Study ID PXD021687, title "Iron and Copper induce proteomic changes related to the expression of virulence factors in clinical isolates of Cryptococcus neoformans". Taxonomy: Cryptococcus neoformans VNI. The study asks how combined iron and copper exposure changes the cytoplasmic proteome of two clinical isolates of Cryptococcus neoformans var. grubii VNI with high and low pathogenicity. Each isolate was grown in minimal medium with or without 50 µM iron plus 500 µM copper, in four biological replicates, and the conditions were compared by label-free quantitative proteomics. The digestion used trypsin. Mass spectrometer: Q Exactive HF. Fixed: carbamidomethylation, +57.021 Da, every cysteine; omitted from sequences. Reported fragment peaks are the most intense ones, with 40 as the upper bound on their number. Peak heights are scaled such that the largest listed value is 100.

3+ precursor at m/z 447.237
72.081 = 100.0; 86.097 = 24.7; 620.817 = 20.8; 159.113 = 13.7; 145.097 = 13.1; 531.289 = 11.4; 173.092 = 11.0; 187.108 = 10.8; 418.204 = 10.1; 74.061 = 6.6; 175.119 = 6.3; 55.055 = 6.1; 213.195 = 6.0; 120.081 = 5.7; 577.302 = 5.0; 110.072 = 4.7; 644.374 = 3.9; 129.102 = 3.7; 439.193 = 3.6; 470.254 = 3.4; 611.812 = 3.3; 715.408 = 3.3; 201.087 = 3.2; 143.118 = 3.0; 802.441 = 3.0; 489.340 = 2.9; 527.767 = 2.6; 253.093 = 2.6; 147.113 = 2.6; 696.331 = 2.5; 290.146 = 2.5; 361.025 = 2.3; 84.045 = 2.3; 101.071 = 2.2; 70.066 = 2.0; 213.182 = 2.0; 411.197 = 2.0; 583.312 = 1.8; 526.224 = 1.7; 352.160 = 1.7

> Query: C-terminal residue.
It is arginine (R).

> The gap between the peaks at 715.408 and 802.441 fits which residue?
gap=87.033; residue=serine (S); residue mass=87.032

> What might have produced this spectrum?
VSVDHSAILQDR (prob. 0.99)

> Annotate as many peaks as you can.
imm V = 72.08; imm L/I = 86.10; y11++ = 620.82; a2 = 159.11; y4 = 531.29; b2 = 187.11; y3 = 418.20; y1 = 175.12; y10++ = 577.30; imm H = 110.07; y5 = 644.37; internal-SVDH = 439.19; y8++ = 470.25; y11-H2O++ = 611.81; y6 = 715.41; y7 = 802.44; y9++ = 527.77; internal-DH = 253.09; b7 = 696.33; y2 = 290.15; imm Q-NH3 = 84.05; imm Q = 101.07; internal-VDH = 352.16

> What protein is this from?
Aminopeptidase 2 (CNAG_04009, J9VLP9), residues 654 to 665.

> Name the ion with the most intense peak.
The annotation at m/z 72.081 is imm V, which stands for the immonium ion of valine.

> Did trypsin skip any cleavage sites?
None were missed.

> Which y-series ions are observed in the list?
y1, y2, y3, y4, y5, y6, y7, y8, y9, y10 and y11.